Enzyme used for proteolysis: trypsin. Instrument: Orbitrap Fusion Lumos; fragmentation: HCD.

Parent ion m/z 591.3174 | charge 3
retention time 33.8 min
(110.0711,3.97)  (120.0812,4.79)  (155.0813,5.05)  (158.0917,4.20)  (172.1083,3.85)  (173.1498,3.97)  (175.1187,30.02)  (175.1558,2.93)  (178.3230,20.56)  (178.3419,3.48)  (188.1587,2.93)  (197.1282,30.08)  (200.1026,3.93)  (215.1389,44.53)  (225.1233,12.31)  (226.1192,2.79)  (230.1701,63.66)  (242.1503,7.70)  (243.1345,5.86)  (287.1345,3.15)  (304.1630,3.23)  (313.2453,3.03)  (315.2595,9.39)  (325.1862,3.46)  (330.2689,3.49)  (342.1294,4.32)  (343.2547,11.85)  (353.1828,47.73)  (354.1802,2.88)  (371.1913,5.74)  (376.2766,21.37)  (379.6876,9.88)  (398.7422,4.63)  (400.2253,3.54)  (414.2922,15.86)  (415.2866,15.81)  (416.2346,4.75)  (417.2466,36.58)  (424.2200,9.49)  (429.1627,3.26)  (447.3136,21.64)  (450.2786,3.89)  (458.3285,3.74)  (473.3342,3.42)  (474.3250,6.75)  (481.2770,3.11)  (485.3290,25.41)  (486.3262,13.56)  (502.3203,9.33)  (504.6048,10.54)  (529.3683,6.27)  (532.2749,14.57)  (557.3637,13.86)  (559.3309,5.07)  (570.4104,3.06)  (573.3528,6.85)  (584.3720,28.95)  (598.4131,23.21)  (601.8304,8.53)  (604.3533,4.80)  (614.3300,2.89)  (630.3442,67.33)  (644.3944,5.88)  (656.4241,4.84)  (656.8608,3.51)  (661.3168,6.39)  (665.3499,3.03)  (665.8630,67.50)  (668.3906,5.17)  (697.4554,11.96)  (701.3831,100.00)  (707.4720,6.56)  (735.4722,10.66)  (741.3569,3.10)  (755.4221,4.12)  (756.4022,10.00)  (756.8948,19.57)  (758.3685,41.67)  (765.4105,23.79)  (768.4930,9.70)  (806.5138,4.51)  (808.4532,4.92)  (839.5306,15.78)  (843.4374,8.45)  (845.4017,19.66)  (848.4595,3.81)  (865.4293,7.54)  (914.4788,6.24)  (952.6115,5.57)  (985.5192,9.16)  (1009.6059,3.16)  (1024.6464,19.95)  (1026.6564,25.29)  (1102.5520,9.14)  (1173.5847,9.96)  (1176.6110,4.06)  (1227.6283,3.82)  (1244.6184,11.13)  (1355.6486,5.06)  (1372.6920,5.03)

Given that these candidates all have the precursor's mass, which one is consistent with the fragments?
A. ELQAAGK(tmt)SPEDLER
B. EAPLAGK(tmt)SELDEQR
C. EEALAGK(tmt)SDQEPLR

Candidate A.

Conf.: 99%
What each peak is: y1-NH3 (158.0917) | int. QA-CO (172.1083) | y1 (175.1187) | int. QA (200.1026) | a2 (215.1389) | b2-H2O (225.1233) | cleaved tag (230.1701) | int. LQ (242.1503) | b2 (243.1345) | y2-NH3 (287.1345) | y2 (304.1630) | int. PED (342.1294) | b3-H2O (353.1828) | b3 (371.1913) | y6 2+ (379.6876) | int. GK(tmt) (415.2866) | y3 (417.2466) | b4-H2O (424.2200) | int. SPED (429.1627) | int. AGK(tmt) (486.3262) | int. GK(tmt)S (502.3203) | y4 (532.2749) | int. AAGK(tmt) (557.3637) | int. AGK(tmt)S (573.3528) | y8 2+ (601.8304) | y9 2+ (630.3442) | y10-H2O 2+ (656.8608) | y5 (661.3168) | y10 2+ (665.8630) | y11 2+ (701.3831) | y12-H2O 2+ (756.4022) | y12-NH3 2+ (756.8948) | y6 (758.3685) | y12 2+ (765.4105) | y7 (845.4017)